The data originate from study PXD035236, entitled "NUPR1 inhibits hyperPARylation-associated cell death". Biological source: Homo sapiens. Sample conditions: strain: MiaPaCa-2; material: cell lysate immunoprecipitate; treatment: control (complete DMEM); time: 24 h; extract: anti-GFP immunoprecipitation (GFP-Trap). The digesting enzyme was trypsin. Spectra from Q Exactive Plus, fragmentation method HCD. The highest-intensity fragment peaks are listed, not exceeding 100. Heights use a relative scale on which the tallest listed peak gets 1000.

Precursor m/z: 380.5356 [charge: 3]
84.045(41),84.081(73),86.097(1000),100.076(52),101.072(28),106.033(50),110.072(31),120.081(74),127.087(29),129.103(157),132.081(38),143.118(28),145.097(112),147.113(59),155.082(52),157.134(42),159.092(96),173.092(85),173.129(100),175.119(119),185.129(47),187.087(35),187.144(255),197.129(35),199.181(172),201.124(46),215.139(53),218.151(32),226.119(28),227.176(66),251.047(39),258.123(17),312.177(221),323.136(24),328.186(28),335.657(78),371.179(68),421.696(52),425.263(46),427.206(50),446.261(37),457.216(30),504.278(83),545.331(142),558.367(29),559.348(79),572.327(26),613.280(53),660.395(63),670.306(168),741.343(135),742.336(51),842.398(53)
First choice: ILATAGWDHR (prob. 99%)
Mods: none
Chemical formula: C51H78N16O14
Theoretical neutral mass: 1138.5883 Da
Explained intensity: 59%
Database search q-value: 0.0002
Precursor neutral mass: 1138.585 Da
Order taken from the database: none
Peak annotations: y1 175.119 | y2 312.177 | y3 427.206 | y4 613.280 | y5 670.306 | y5(2+) 335.657 | y6 741.343 | y6(2+) 371.179 | y7 842.398 | y7(2+) 421.696 | y8(2+) 457.216 | b2 227.176 | a2 199.181 | internal AT-CO 145.097 | internal AT-H2O 155.082 | internal LA-CO 157.134 | internal AT 173.092 | internal LA 185.129 | imm L/I 86.097 | imm H 110.072 | imm W 159.092